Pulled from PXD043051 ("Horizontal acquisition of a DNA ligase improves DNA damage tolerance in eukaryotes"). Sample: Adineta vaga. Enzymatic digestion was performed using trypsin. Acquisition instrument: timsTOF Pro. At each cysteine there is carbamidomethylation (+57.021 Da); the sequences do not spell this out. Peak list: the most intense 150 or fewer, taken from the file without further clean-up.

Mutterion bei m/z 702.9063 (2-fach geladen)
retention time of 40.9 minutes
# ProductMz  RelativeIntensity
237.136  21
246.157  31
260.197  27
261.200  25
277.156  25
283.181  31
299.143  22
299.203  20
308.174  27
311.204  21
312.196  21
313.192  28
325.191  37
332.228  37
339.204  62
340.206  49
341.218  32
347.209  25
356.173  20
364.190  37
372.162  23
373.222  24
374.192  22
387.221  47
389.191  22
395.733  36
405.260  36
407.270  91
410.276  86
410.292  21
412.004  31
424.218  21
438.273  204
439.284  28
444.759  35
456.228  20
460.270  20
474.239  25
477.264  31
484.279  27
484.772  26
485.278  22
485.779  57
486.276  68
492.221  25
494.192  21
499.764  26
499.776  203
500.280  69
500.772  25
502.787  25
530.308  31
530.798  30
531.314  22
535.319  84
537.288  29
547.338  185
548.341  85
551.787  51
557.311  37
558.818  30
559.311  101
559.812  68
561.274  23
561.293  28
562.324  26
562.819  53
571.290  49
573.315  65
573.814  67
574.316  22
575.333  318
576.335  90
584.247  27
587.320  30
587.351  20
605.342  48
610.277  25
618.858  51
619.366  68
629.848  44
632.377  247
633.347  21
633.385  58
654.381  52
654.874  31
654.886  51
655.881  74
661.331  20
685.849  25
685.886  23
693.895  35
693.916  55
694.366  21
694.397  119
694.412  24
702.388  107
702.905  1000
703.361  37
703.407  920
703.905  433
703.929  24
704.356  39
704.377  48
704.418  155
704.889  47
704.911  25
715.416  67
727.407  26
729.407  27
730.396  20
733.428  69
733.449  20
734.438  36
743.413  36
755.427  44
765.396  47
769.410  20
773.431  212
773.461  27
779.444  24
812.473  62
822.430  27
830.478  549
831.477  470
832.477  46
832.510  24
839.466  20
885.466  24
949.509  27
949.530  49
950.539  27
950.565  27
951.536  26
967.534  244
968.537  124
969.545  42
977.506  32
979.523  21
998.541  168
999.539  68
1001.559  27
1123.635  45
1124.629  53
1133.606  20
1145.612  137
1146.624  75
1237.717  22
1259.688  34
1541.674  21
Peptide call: PALGVHPTPQFIK (0.99)
Modifications: none
Intensity explained: 72%
Bonds covered: 12 of 12
Measured neutral mass: 1403.798 Da
Fragment assignments:
- 702.91: prec²⁺
- 703.41: prec²⁺ isotope
- 830.48: y7
- 831.48: y7 isotope
- 703.91: prec²⁺ 2nd isotope
- 575.33: b6
- 632.38: y5
- 967.53: y8
- 773.43: b8
- 438.27: b5
- 499.78: b10²⁺
- 547.34: a6
- 998.54: b10
- 1145.61: b11
- 968.54: y8 isotope
- 694.40: prec-NH3²⁺
- 407.27: y3
- 576.34: b6 isotope
- 410.28: a5
- 548.34: a6 isotope
- 535.32: y4
- 1146.62: b11 isotope
- 500.28: b10²⁺ isotope
- 733.43: y6
- 999.54: b10 isotope
- 619.37: y11²⁺ isotope
- 486.28: int(PQFI)
- 573.81: b11²⁺ isotope
- 715.42: y6-H2O
- 573.32: b11²⁺
- 339.20: b4
- 812.47: y7-H2O
- 633.39: y5 isotope
- 1124.63: y10 isotope
- 654.38: y12²⁺
- 654.89: y12²⁺ isotope
- 618.86: y11²⁺
- 571.29: int(PTPQF)
- 949.53: y8-H2O
- 387.22: b8²⁺
- 832.48: y7 2nd isotope
- 1123.64: y10
- 629.85: b12²⁺
- 755.43: b8-H2O
- 969.55: y8 2nd isotope
- 557.31: b6-H2O
- 734.44: y6 isotope
- 693.90: prec-H2O²⁺
- 341.22: int(ALGV)
- 260.20: y2
- 484.28: y8²⁺
- 950.54: y8-H2O isotope
- 562.32: y10²⁺
- 951.54: y8-H2O 2nd isotope
- 474.24: int(TPQF)
- 574.32: b11²⁺ 2nd isotope
- 237.14: int(VH)
- 424.22: int(PTPQ)